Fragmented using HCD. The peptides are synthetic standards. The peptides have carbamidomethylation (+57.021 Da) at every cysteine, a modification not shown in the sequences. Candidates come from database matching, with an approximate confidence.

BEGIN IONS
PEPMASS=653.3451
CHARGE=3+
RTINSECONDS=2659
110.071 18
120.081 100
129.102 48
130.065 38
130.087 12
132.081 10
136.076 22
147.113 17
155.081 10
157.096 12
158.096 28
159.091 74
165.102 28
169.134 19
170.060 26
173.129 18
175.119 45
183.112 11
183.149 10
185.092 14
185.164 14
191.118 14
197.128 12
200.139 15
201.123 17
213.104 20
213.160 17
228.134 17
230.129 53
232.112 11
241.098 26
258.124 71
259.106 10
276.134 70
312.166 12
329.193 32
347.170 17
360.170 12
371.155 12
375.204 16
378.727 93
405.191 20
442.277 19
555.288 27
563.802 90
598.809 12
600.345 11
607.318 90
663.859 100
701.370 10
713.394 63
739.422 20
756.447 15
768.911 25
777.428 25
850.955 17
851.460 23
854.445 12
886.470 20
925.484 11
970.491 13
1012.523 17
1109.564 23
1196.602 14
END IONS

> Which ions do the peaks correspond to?
y1 = 175.12; y3 = 329.19; y3(2+) = 165.10; y4 = 442.28; y7 = 756.45; y7(2+) = 378.73; y11(2+) = 563.80; y12(2+) = 607.32; y13(2+) = 663.86; y14(2+) = 713.39; y15(2+) = 777.43; y16(2+) = 850.96; y17(2+) = 886.47; b2 = 258.12; b3 = 405.19; y3-NH3 = 312.17; y7-NH3 = 739.42; y8-NH3 = 854.45; y9-NH3 = 925.48; y10-NH3 = 1012.52; y11-NH3 = 1109.56; y11-NH3(2+) = 555.29; y12-NH3 = 1196.60; y12-NH3(2+) = 598.81; y15-NH3(2+) = 768.91; a2 = 230.13; int(PG) = 155.08; int(SP-CO) = 157.10; int(LS-CO) = 173.13; int(LS-H2O) = 183.11; int(SP) = 185.09; int(VL-CO) = 185.16; int(QV-CO) = 200.14; int(LS) = 201.12; int(VL) = 213.16; int(QV) = 228.13; int(FQ) = 276.13; int(AFQ) = 347.17; int(PSAD) = 371.16; int(FQV) = 375.20; F immonium = 120.08; W immonium = 159.09; y16(2+)+i = 851.46

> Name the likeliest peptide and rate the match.
WAFQVLSPSADSARLPGR
P(correct): 99%